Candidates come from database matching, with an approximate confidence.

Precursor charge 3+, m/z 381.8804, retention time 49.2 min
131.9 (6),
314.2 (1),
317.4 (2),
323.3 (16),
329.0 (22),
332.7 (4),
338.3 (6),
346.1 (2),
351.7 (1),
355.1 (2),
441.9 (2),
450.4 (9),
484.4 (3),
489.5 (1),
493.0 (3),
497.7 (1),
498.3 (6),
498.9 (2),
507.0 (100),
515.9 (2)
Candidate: DRHKFSQIL
Confidence: 85%
Alternatives: none found
Error: -0.2 ppm
Intensity explained: 61%
Bond coverage: 2 of 8
Protein: Carbamoyl phosphate synthase arginine-specific large chain, mitochondrial (arg4, O94313)
Organism: Schizosaccharomyces pombe
Assigned peaks:
| m/z | ion |
|---|---|
| 131.9 | y1 |
| 355.1 | y3-H2O |
| 450.4 | b7++ |
| 507.0 | b8++ |

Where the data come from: Sample source (organism): Schizosaccharomyces pombe OY26. Cells lysed in RIPA with protease inhibitors, short in-gel run on 4-12% Bis-Tris gel, reduction/alkylation, in-gel digestion (AspN or GluC, 16 h), C18 StageTip desalting; nanoLC C18 110 min gradient, Orbitrap Elite, top-20 CID in ion trap. Conditions of this sample: strain: oy26; material: whole cell lysate; extract: in-gel digest with AspN. Protease: Asp-N. Measured on LTQ Orbitrap Elite (CID). MS2 resolution: low (0.5 m/z tolerance).